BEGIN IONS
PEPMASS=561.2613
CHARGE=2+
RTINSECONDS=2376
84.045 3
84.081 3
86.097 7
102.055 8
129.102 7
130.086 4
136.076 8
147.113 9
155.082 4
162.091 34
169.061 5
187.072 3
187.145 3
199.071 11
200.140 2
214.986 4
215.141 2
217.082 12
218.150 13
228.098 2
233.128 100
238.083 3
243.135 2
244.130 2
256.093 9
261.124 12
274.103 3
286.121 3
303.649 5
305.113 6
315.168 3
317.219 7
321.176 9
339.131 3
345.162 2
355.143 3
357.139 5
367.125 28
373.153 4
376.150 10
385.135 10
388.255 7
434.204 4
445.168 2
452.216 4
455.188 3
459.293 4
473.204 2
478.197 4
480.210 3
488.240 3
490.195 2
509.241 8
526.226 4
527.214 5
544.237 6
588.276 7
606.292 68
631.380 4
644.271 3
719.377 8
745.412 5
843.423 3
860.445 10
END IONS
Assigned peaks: {"147.11": "y1 +K", "321.18": "y3 +SS", "452.22": "y4 +M", "509.24": "y5 +G", "606.29": "y6 +P", "303.65": "y6²⁺", "719.38": "y7 +L", "187.07": "b2 +EG", "274.10": "b3 +S", "129.10": "y1-H2O", "130.09": "y1-NH3", "434.20": "y4-H2O", "588.28": "y6-H2O", "169.06": "b2-H2O", "256.09": "b3-H2O", "385.14": "b4-H2O", "102.06": "a1", "286.12": "internal PGM", "373.15": "internal PGMS", "84.05": "immonium E-H2O", "84.08": "immonium K-NH3", "86.10": "immonium L/I"}
Ranking:
- EGSELPGMSSK	confident
Mods: none
Formula: C45H76N12O19S
Mass error: +0.9 ppm
Intensity explained: 35%
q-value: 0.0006
Protein match: Interphotoreceptor matrix proteoglycan 1 (Impg1, Q8R1W8)
Position in protein: 425-435
Taxon: Mus musculus
Neutral mass: 1120.508 Da

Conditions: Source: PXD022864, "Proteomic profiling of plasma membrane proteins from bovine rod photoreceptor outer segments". Organisms in this study: Bos taurus and Mus musculus. The sample: material: retina serial section; section number: 1. Enzymatic digestion was performed using trypsin. Precursors were fragmented using HCD; instrument: Q Exactive HF.